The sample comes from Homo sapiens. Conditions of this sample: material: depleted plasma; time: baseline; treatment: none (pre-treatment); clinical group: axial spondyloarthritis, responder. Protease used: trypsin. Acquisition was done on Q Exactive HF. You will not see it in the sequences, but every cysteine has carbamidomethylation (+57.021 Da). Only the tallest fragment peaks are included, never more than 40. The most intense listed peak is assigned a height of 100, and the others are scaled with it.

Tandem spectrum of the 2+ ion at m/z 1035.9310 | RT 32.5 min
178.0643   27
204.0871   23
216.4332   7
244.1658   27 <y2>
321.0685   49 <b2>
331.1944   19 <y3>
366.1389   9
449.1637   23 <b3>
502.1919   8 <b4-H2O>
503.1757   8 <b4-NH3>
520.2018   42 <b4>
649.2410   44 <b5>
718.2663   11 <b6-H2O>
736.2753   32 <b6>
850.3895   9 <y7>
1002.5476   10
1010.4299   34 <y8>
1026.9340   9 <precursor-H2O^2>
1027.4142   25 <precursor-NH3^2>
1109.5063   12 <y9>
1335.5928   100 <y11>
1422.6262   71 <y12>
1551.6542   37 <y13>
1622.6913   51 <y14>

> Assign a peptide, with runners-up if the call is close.
#1 CCKAESPEVCFNEESPK [firm, 99%]